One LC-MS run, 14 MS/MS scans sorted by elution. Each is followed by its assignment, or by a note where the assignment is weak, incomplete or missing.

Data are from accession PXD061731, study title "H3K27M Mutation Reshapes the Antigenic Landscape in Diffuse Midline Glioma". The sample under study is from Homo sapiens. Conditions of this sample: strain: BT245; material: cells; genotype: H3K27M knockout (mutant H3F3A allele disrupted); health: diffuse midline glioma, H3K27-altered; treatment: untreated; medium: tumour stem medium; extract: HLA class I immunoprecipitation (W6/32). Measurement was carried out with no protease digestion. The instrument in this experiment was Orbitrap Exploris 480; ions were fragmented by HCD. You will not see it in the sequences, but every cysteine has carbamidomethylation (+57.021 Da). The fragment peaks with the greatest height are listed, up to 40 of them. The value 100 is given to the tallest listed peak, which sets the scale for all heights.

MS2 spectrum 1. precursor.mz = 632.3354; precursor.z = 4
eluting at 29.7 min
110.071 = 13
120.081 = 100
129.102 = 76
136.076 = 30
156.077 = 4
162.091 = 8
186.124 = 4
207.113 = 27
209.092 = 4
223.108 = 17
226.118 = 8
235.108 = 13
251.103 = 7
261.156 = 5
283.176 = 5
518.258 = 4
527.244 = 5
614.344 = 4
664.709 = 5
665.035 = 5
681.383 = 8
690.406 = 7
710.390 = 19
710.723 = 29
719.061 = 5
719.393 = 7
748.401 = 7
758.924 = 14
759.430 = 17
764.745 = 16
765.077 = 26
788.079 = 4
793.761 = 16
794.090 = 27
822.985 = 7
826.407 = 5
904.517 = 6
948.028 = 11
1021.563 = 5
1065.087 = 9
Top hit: FSYSFSYKHLKHERLRKYH
Certainty: very strong
PTMs: none; Error: +1.8 ppm; Protein: ATP synthase F(0) complex subunit f, mitochondrial (ATP5MF, P56134)
Peak annotations: imm H (110.071); imm F (120.081); imm Y (136.076); y1 (156.077); a2 (207.113); internal-SY-CO (223.108); b2 (235.108); internal-SY (251.103); y15^3 (681.383); y10^2 (690.406); y16^3 (710.390); y16^3+i (710.723); y17^3 (764.745); y17^3+i (765.077); y18^3 (793.761); y18^3+i (794.090); y12^2 (822.985); y13^2 (904.517); y14^2 (948.028); y15^2 (1021.563); y16^2 (1065.087)

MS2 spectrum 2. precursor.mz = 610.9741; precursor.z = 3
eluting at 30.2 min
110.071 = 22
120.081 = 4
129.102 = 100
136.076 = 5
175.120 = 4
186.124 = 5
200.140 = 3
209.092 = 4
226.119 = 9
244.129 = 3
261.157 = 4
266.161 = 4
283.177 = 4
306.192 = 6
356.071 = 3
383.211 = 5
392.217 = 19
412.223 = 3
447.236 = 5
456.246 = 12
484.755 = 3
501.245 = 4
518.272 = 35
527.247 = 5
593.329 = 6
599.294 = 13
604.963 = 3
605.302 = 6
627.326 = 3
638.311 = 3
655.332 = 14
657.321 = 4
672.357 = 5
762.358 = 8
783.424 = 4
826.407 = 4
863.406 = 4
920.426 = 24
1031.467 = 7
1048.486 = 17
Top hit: RVFDHKQGTYGGYFR
Certainty: very strong
PTMs: none; Error: +2.4 ppm
Peak annotations: imm H (110.071); b2-NH3^2 (120.081); imm Y (136.076); y1 (175.120); internal-HK (266.161); b6-H2O^2 (383.211); b6^2 (392.217); b7-H2O^2 (447.236); b7^2 (456.246); b8^2 (484.755); b4-NH3 (501.245); b4 (518.272); y5 (599.294); parent-H2O^3 (604.963); parent-NH3^3 (605.302); b5 (655.332); y11^2 (657.321); y6 (762.358); b6 (783.424); y7 (863.406); y8 (920.426); y9-NH3 (1031.467); y9 (1048.486)

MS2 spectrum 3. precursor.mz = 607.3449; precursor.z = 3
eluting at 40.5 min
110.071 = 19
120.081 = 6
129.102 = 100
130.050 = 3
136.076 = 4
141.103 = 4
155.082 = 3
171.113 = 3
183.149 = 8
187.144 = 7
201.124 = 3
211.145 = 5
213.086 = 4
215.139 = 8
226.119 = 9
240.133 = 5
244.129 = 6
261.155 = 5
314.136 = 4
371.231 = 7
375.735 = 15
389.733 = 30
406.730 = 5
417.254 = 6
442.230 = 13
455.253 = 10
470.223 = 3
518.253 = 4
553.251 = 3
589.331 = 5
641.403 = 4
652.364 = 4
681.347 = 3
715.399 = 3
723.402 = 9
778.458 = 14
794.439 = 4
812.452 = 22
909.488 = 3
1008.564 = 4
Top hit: LTIKGAGHMVPTDKPLAA
Certainty: strong
PTMs: none; Error: +5.6 ppm; Protein: Lysosomal protective protein (CTSA, P10619)
Peak annotations: imm H (110.071); a2 (187.144); b2 (215.139); internal-PTD (314.136); y4 (371.231); b8^2 (389.733); y8^2 (406.730); internal-PTDK (442.230); b9^2 (455.253); b7 (641.403); internal-PTDKPL (652.364); y7 (715.399); b8 (778.458); y8-H2O (794.439); y8 (812.452); b10 (1008.564)

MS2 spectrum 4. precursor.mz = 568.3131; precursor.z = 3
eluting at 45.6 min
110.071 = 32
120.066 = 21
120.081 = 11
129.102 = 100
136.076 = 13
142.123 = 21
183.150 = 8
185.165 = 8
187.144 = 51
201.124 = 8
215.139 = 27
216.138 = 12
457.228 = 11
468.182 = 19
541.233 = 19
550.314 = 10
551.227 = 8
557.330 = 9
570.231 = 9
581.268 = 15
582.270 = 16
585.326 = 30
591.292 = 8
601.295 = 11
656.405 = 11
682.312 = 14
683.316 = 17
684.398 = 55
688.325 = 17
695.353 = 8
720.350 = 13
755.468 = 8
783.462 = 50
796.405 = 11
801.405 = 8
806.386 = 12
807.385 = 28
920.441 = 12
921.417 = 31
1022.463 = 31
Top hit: KVDEIVVLSGDNSKVT
Certainty: strong
PTMs: none; Error: +1.5 ppm; Protein: Flotillin-2 (FLOT2, Q14254)
Peak annotations: y1 (120.066); y2-H2O (201.124); internal-VDEI (457.228); a5 (557.330); b5 (585.326); b6 (684.398); y7 (720.350); a7 (755.468); b7 (783.462); y8 (807.385)

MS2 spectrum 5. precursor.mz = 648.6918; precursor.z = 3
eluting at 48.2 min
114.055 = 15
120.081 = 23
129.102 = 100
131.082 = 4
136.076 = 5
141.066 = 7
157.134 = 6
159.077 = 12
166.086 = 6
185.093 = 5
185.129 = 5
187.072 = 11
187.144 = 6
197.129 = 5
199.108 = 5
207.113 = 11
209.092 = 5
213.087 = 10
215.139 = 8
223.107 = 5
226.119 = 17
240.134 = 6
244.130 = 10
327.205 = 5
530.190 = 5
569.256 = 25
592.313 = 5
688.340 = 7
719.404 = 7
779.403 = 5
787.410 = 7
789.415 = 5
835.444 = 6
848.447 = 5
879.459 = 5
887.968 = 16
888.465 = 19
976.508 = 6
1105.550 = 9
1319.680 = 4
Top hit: NRSSKDVPLTIKDPAVGF
Certainty: weak
Peak annotations: imm F (120.081); y1 (166.086); y2 (223.107); b6 (688.340); b7 (787.410)

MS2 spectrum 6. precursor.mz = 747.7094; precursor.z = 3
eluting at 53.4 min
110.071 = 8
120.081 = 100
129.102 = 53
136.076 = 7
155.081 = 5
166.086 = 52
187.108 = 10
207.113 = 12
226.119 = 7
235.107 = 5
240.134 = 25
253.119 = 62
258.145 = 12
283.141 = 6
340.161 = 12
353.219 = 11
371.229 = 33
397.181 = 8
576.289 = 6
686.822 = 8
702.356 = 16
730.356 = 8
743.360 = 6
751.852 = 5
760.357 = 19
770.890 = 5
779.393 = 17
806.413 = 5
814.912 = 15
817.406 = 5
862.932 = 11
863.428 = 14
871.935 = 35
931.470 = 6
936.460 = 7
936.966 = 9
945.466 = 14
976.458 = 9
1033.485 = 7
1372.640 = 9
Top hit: EKLPGQGVHSQGQGPGANFVSF
Certainty: strong
PTMs: none; Error: +4.0 ppm; Protein: Golgi apparatus protein 1 (GLG1, Q92896)
Peak annotations: imm H (110.071); imm F (120.081); internal-PG (155.081); y1 (166.086); internal-VS (187.108); internal-PGA (226.119); y2-H2O (235.107); b2-H2O (240.134); y2 (253.119); b2 (258.145); internal-PGQ (283.141); internal-PGQG (340.161); b3-H2O (353.219); b3 (371.229); internal-PGQGVH (576.289); b14^2 (702.356); b16^2 (779.393); b17^2 (814.912); b18-H2O^2 (862.932); b18-NH3^2 (863.428); b18^2 (871.935); b19-H2O^2 (936.460); b19-H2O^2+i (936.966); b19^2 (945.466)

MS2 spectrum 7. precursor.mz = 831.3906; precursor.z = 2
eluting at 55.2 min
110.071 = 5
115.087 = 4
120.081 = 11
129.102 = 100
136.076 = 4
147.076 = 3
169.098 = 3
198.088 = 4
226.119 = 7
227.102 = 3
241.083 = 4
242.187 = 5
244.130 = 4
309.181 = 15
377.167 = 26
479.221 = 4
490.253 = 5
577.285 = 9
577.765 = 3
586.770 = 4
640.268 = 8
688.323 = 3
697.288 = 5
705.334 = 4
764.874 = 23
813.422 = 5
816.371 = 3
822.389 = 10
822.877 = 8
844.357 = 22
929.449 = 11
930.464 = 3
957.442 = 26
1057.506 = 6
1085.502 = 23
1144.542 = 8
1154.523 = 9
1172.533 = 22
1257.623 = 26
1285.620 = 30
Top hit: TTSNSESIHQSLETQ
Certainty: strong
PTMs: none; Error: +7.6 ppm; Protein: THAP domain-containing protein 5 (THAP5, Q7Z6K1)
Peak annotations: imm H (110.071); y1 (147.076); y3 (377.167); b9^2 (479.221); y4 (490.253); y5 (577.285); b11-H2O^2 (577.765); b11^2 (586.770); y6-NH3 (688.323); y6 (705.334); parent-H2O^2 (822.389); parent-NH3^2 (822.877); b9 (957.442); a10 (1057.506); b10 (1085.502); b11-H2O (1154.523); b11 (1172.533); a12 (1257.623); b12 (1285.620)

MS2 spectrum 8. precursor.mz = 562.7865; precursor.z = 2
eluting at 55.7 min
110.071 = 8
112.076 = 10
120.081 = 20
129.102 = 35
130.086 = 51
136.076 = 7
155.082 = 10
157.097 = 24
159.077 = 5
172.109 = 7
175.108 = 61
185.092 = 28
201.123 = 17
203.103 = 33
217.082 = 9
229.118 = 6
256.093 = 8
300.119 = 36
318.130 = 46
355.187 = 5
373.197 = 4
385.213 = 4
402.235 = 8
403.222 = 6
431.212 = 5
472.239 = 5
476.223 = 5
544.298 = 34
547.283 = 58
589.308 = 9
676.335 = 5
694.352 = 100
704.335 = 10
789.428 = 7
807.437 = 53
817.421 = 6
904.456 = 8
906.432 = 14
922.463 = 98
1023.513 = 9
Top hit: TTDLFGRDLS
Certainty: very strong
PTMs: none; Error: +6.7 ppm; Protein: Heterogeneous nuclear ribonucleoprotein F (HNRNPF, P52597)
Peak annotations: imm F (120.081); a2 (175.108); b2-H2O (185.092); y2-H2O (201.123); b2 (203.103); internal-TD (217.082); internal-DL (229.118); b3-H2O (300.119); b3 (318.130); a4 (403.222); b4 (431.212); internal-FGRD (476.223); y5 (547.283); y6-H2O (676.335); y6 (694.352); y7-H2O (789.428); y7 (807.437); y8-H2O (904.456); b8 (906.432); y8 (922.463); y9 (1023.513)

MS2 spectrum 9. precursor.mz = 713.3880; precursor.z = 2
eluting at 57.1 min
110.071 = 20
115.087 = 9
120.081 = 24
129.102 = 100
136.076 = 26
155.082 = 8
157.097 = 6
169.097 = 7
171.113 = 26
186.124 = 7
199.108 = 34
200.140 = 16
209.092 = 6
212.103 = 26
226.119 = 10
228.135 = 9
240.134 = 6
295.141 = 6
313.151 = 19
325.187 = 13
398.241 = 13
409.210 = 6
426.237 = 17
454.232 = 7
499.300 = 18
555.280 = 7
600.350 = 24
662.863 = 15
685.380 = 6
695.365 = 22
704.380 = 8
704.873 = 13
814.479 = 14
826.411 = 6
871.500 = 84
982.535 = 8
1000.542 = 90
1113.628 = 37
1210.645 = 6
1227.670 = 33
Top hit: TPNLEGTLTGPRLG
Certainty: very strong
PTMs: none; Error: -0.6 ppm; Protein: Neuroblast differentiation-associated protein AHNAK (AHNAK, Q09666)
Peak annotations: internal-GP (155.082); a2 (171.113); b2 (199.108); internal-NL-CO (200.140); internal-PN (212.103); internal-NL (228.135); b3-H2O (295.141); b3 (313.151); internal-PNL (325.187); a4 (398.241); b4-NH3 (409.210); b4 (426.237); internal-PNLE (454.232); y5 (499.300); b5 (555.280); y6 (600.350); y13^2 (662.863); parent-H2O^2 (704.380); parent-NH3^2 (704.873); y8 (814.479); y9 (871.500); y10-H2O (982.535); y10 (1000.542); y11 (1113.628); y12-NH3 (1210.645); y12 (1227.670)

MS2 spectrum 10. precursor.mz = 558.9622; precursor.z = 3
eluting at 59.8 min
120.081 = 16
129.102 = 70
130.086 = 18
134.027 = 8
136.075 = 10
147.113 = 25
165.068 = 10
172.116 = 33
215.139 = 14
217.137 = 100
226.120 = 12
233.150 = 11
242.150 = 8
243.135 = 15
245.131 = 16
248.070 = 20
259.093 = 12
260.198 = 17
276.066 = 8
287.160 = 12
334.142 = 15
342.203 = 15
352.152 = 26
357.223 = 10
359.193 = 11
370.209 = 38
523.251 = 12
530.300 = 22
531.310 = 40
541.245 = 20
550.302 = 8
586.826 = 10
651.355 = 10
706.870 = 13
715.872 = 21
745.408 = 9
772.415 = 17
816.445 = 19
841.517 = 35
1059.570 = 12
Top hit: MLEELDKAQEDILK
Certainty: very strong
PTMs: none; Error: +6.1 ppm; Protein: Band 4.1-like protein 2 (EPB41L2, O43491)
Peak annotations: y1-H2O (129.102); y1-NH3 (130.086); y1 (147.113); a2 (217.137); b2 (245.131); y2 (260.198); internal-DIL (342.203); y10^2 (586.826); y11^2 (651.355); y12-H2O^2 (706.870); y12^2 (715.872); y6 (745.408); y13^2 (772.415); y7 (816.445); y9 (1059.570)

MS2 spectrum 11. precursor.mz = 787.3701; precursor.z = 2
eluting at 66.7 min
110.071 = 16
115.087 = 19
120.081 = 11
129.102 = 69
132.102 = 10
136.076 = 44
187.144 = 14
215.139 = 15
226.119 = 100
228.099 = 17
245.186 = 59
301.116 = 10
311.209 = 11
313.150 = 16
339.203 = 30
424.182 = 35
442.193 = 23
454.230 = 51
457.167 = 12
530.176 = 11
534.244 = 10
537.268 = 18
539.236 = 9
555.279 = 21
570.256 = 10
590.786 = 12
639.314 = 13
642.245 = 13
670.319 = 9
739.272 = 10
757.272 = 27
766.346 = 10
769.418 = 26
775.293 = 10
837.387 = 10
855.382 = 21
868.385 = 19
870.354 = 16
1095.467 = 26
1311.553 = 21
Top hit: ESPQIDGGAGGDSGTLL
Certainty: strong
PTMs: none; Error: -0.7 ppm; Protein: Band 4.1-like protein 2 (EPB41L2, O43491)
Peak annotations: y1 (132.102); y2 (245.186); internal-DGGA (301.116); internal-SPQ (313.150); internal-PQI (339.203); b4-H2O (424.182); b4 (442.193); internal-PQID (454.230); b5-H2O (537.268); b5 (555.279); b8-H2O (766.346); b9 (855.382); b15-H2O (1311.553)

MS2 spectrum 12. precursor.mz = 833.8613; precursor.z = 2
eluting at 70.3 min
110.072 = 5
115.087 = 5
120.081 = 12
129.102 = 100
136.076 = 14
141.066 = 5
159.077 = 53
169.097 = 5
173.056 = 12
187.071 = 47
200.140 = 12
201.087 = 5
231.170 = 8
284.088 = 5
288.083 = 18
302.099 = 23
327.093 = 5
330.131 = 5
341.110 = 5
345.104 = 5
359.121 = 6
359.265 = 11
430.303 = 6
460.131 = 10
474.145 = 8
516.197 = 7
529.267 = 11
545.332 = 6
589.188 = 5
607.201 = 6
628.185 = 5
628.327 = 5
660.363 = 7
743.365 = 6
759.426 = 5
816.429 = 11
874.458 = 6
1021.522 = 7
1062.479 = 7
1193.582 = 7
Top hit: DADGDGDFDVDDAKVL
Certainty: very strong
PTMs: none; Error: +4.5 ppm; Protein: Aspartyl/asparaginyl beta-hydroxylase (ASPH, Q12797)
Peak annotations: imm F (120.081); a2 (159.077); internal-DG (173.056); b2 (187.071); internal-AK (200.140); y2 (231.170); b3-H2O (284.088); internal-DGD (288.083); b3 (302.099); internal-DVD (330.131); b4-H2O (341.110); internal-DGDG (345.104); b4 (359.121); y3 (359.265); y4 (430.303); b5 (474.145); y5 (545.332); b7-H2O (628.185); y6 (660.363); y7 (759.426); y8 (874.458); y9 (1021.522); y11 (1193.582)

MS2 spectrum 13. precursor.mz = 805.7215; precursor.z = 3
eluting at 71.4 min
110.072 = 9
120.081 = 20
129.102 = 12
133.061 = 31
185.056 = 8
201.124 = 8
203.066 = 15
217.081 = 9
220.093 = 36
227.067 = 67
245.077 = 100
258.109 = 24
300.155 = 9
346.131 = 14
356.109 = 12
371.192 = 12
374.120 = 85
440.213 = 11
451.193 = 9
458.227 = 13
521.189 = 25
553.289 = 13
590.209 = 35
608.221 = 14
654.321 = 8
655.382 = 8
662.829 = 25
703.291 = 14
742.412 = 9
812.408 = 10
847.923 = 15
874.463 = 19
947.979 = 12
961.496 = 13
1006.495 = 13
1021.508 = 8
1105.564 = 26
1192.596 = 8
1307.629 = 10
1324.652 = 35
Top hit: [+42.0106]-SDEFSLADALPEHSPAKTSAVSN
Certainty: very strong
PTMs: acetylation on the N-terminus; Error: +7.8 ppm; Protein: MAPK-interacting and spindle-stabilizing protein-like (MAPK1IP1L, Q8NDC0)
Peak annotations: imm H (110.072); imm F (120.081); y1 (133.061); internal-SL (201.124); y2-NH3 (203.066); a2 (217.081); y2 (220.093); b2-H2O (227.067); b2 (245.077); internal-ADA (258.109); internal-LAD (300.155); b3-H2O (356.109); internal-LADA (371.192); b3 (374.120); internal-PEHS (451.193); b4 (521.189); b5-H2O (590.209); b5 (608.221); y13-NH3^2 (654.321); y13^2 (662.829); b6-H2O (703.291); y16^2 (812.408); y17^2 (847.923); y9 (874.463); y19^2 (947.979); y10 (961.496); y20^2 (1021.508); y13-NH3 (1307.629); y13 (1324.652)

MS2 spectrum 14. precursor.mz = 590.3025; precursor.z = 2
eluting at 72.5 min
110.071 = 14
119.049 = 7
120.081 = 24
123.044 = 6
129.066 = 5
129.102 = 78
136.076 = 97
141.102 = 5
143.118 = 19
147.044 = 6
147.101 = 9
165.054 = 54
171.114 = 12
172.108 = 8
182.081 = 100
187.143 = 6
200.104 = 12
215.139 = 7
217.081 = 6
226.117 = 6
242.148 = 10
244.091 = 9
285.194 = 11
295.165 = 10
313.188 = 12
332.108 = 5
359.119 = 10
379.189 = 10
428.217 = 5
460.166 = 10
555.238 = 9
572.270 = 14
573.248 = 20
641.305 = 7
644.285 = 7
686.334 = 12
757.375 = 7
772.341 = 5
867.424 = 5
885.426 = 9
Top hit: LTDDQIAAGLY
Certainty: very strong
PTMs: none; Error: +7.2 ppm; Protein: KN motif and ankyrin repeat domain-containing protein 1 (KANK1, Q14678)
Peak annotations: internal-AG (129.066); imm Y (136.076); internal-GL-CO (143.118); internal-GL (171.114); y1 (182.081); a2 (187.143); internal-AAG (200.104); b2 (215.139); internal-TD (217.081); internal-QI (242.148); internal-DQ (244.091); y2 (295.165); internal-QIA (313.188); internal-TDD (332.108); internal-DDQ (359.119); internal-TDDQ (460.166); b5-H2O (555.238); b5 (573.248); b6 (686.334); b7 (757.375); b9-H2O (867.424); b9 (885.426)